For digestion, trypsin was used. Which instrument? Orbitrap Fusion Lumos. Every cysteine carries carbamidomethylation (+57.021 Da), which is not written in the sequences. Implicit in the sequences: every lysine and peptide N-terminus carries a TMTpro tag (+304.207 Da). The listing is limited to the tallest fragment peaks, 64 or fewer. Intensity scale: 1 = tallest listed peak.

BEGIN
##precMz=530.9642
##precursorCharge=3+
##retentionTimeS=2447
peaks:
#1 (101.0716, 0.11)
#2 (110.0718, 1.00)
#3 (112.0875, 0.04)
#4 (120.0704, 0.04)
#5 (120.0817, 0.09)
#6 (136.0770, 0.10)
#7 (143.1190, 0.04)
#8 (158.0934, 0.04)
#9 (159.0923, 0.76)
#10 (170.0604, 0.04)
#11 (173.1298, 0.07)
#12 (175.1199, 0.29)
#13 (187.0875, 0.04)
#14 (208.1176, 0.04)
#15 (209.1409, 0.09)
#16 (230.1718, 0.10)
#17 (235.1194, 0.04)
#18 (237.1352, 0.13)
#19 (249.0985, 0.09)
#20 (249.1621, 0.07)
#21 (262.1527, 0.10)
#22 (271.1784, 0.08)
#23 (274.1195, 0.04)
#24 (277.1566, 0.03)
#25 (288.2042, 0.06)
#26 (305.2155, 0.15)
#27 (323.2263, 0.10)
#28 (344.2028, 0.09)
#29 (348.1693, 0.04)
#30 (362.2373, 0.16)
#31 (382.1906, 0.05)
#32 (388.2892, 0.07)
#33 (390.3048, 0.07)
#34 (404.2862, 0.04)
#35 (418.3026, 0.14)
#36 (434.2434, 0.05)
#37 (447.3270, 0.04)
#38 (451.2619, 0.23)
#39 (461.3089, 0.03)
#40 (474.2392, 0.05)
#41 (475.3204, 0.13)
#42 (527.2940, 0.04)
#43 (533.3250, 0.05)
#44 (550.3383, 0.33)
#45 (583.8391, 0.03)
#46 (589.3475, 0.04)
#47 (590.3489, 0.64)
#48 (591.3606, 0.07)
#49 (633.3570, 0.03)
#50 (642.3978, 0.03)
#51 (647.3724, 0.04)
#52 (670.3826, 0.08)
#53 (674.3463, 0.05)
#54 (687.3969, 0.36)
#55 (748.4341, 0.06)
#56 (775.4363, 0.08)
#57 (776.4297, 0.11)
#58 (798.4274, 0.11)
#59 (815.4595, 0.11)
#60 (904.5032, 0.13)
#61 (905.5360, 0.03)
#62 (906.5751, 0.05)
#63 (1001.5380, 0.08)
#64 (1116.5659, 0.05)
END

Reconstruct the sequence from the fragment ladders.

The precursor sits at m/z 530.9642 with charge 3+, so the neutral mass is 1589.871 Da.

In the y series, reading runs from the C-terminus and begins at water plus a proton (19.018):
y1 175.1199: +156.1021 = R
y2 288.2042: +113.0843 = L/I
y4 550.3383: +262.1341 = a gap that could be V + Y
y5 687.3969: +137.0586 = H
y6 815.4595: +128.0626 = Q
y7 1001.5380: +186.0785 = W
y8 1116.5659: +115.0279 = D
The gap from the last y ion to the whole peptide (MH+) is 474.31, which corresponds to a gap that could be A + V, or G + L/I, after taking off the terminal +304.21

The b-ion series, read from the N-terminus, with a start of 1.007 (one proton):
b1 362.2373: +361.2300 = G with the terminal +304.21
b2 475.3204: +113.0831 = L/I
b3 590.3489: +115.0285 = D
b4 776.4297: +186.0808 = W

These steps get as far as GLDWQH(262.1341 Da)LR, leaving the gaps open. Mass does not tell L from I, so L stands for either.

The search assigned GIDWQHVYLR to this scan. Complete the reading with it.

The gap of 262.1341 is VY, calculated 262.132.
The whole peptide comes to 1589.864 Da, against 1589.871 measured.

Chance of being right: 99%
Fragment assignments:
101.0716  immonium Q
110.0718  immonium H
112.0875  immonium R-NH3
136.0770  immonium Y
158.0934  y1-NH3
159.0923  immonium W
175.1199  y1
209.1409  HV-CO internal
237.1352  HV internal
249.1621  YL-CO internal
271.1784  y2-NH3
277.1566  YL internal
288.2042  y2
305.2155  cleaved tag
344.2028  y5^2+
362.2373  b1
434.2434  y3-NH3
447.3270  a2
475.3204  b2
550.3383  y4
590.3489  b3
687.3969  y5
748.4341  a4
776.4297  b4
798.4274  y6-NH3
815.4595  y6
1001.5380  y7
1116.5659  y8